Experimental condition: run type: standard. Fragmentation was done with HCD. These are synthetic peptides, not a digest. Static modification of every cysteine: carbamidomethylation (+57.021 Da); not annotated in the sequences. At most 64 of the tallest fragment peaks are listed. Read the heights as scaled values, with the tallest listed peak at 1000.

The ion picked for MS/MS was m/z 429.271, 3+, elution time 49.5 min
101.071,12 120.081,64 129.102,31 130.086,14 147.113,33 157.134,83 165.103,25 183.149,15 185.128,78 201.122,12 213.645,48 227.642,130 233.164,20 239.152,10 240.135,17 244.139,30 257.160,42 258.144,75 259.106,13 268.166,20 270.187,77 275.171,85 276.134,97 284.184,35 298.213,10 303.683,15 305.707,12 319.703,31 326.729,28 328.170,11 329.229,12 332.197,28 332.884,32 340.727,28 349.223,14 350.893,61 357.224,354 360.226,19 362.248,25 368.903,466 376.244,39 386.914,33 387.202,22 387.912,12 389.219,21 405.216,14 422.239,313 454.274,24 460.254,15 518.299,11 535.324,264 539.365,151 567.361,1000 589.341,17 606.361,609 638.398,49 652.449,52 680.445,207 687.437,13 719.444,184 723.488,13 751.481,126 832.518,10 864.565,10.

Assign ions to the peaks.
y1 +K at 147.11, y2 +Q at 275.17, y3 +F at 422.24, y4 +L at 535.32, y4++ at 268.17, y5 +A at 606.36, y5++ at 303.68, y6 +I at 719.44, y6++ at 360.23, b2 +SR at 244.14, b3 +I at 357.22, b4 +P at 454.27, b4++ at 227.64, b5 +L at 567.36, b5++ at 284.18, b6 +I at 680.45, b6++ at 340.73, b7 +A at 751.48, b7++ at 376.24, b8 +L at 864.57, y1-H2O at 129.10, y1-NH3 at 130.09, y2-H2O at 257.16, y2-NH3 at 258.14, y3-NH3 at 405.22, y4-NH3 at 518.30, a3 at 329.23, a5 at 539.37, a6 at 652.45, a7 at 723.49, internal IA-CO at 157.13, internal IA at 185.13, internal FQ at 276.13, internal LIA at 298.21, internal ALF at 332.20, internal LFQ at 389.22, internal ALFQ at 460.25, imm Q at 101.07, imm F at 120.08

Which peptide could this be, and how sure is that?
SRIPLIALFQK
Reliability: near certain

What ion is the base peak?
mz=567.361; ion=b5; description=the first 5 residues (SRIPL), charge 1+

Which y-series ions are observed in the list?
y1, y2, y3, y4, y5 and y6.